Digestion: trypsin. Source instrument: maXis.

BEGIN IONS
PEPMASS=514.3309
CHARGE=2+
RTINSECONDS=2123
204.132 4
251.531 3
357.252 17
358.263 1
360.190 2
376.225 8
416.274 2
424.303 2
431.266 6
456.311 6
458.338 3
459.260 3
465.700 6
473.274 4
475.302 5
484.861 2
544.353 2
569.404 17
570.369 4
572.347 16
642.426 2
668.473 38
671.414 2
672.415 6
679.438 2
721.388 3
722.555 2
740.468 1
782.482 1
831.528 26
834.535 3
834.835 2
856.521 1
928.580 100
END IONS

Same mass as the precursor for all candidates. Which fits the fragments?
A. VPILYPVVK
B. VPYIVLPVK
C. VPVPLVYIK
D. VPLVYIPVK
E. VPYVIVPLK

E, which is VPYVIVPLK.

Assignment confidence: very high
Interpreted peaks:
ion	m/z
y3	357.252
b3	360.190
internal YVI	376.225
y7++	416.274
a4	431.266
y4	456.311
b4	459.260
internal PYVI	473.274
a5	544.353
y5	569.404
b5	572.347
y6	668.473
b6	671.414
y7	831.528
y8	928.580